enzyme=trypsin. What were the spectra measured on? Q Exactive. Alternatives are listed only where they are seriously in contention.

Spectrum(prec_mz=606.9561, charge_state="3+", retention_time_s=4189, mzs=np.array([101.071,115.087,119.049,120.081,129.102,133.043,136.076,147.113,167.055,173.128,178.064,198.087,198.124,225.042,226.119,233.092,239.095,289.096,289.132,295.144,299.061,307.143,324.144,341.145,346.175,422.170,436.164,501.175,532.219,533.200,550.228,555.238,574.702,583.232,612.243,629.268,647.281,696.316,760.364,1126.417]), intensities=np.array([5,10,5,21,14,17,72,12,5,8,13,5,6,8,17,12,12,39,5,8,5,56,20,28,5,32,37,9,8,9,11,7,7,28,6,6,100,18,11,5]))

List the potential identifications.
  C(cam)QFFIYSLLPQDC(cam)K, probability 99%

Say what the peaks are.
ion	m/z
y5	647.28
Imm-Y	136.08
y2	307.14
b2	289.10
b3	436.16
y3	422.17
b4	583.23
internal-PQD	341.15
Imm-F	120.08
y5^2+	324.14
b5	696.32
internal-PQ	226.12
a1	133.04
y1-H2O	129.10
y1	147.11
y6	760.36
y4	550.23
y4-NH3	533.20
internal-PQDC(cam)	501.18
internal-FF	295.14
y4-H2O	532.22
a4	555.24
y5-H2O	629.27
internal-PQ-CO	198.12
y2-H2O	289.13
Imm-Q	101.07

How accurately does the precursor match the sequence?
The m/z calculates to 606.9566, so the error is -0.9 ppm.

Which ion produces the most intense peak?
m/z 647.281 represents y5, namely the last 5 residues (PQDCK), charge 1+.